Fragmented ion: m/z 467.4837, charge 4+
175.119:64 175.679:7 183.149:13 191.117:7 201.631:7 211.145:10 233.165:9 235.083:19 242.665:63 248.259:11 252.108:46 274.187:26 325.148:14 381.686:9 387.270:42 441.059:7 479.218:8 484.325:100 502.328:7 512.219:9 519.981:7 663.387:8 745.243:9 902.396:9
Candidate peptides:
  HNPYHLFEDETPIVR, 99%
Molecular formula: C85H123N23O25; Backbone bonds with an ion: 8 of 14; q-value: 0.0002; Taxon: Caenorhabditis elegans; Observed mass: 1865.906 Da
Marked peaks:
y1	175.12
internal PI-CO	183.15
internal PI	211.15
b2-NH3	235.08
y4 2+	242.67
b2	252.11
y2	274.19
b5 2+	325.15
b6 2+	381.69
y3	387.27
y4	484.33
b4	512.22

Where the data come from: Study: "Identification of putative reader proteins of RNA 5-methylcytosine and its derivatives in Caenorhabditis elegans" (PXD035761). Source species: Caenorhabditis elegans. The sample: material: whole worm lysate, RNA bait pulldown; time: gravid adult; medium: NGM plates with E. coli HB101. Proteolytic enzyme: trypsin. Measurements were performed with Q Exactive as the instrument. These are deconvoluted peaks, so an ion of higher charge, the precursor included, can appear at its 1+ m/z.